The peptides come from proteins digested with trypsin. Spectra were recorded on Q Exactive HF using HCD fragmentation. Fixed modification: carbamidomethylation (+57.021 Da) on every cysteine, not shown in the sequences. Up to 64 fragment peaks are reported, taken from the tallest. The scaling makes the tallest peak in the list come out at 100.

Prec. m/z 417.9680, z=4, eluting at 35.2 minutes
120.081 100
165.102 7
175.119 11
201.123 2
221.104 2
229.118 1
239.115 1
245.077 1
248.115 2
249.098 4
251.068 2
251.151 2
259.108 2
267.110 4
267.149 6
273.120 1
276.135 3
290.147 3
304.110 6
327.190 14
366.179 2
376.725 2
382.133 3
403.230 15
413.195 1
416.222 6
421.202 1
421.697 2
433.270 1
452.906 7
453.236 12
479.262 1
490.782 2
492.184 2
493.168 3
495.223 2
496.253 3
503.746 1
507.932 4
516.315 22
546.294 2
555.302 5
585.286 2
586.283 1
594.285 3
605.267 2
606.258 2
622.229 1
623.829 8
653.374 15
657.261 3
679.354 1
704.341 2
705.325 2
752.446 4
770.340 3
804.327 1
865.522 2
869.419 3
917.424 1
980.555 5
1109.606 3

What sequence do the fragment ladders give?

The uncharged mass of the precursor at m/z 417.9680 (4+) is 1667.843 Da.

In the y series, reading runs from the C-terminus and begins at water plus a proton (19.018):
y1 175.119: +156.101 = R
y2 290.147: +115.028 = D
y3 403.230: +113.083 = L/I
y4 516.315: +113.085 = L/I
y5 653.374: +137.059 = H
y6 752.446: +99.072 = V
y7 865.522: +113.076 = L/I
y8 980.555: +115.033 = D
y9 1109.606: +129.051 = E
Last y ion to whole peptide (MH+): 559.24 = a gap that this step does not resolve

b series, N-terminal end first, starting from the mass of a proton (1.007):
b? 804.327: +803.320 = a gap that this step does not resolve
b? 917.424: +113.097 = L/I

So far the sequence reads [559.24]EDLVHLLDR, with masses in place of the unread parts. Read L as L or I.

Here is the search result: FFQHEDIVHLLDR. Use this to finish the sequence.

FFQH weighs 559.254, for the gap of 559.24.
Its calculated mass is 1667.842 Da, and the precursor gives 1667.843.

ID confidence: 98%
Identified fragments: 120.081 imm. F | 175.119 y1 | 201.123 internal DI-CO | 229.118 internal DI | 239.115 internal HE-CO | 245.077 internal ED | 249.098 internal HE-H2O | 251.151 internal HL | 267.110 internal HE | 267.149 a2 | 273.120 y2-NH3 | 276.135 internal FQ | 290.147 y2 | 327.190 y5^2+ | 376.725 y6^2+ | 403.230 y3 | 413.195 internal FQH | 416.222 y10^3+ | 433.270 y7^2+ | 479.262 internal HLLD | 490.782 y8^2+ | 495.223 internal HEDI | 507.932 y12^3+ | 516.315 y4 | 546.294 y9-H2O^2+ | 555.302 y9^2+ | 623.829 y10^2+ | 653.374 y5 | 679.354 y11-NH3^2+ | 752.446 y6 | 804.327 b6 | 865.522 y7 | 917.424 b7 | 980.555 y8 | 1109.606 y9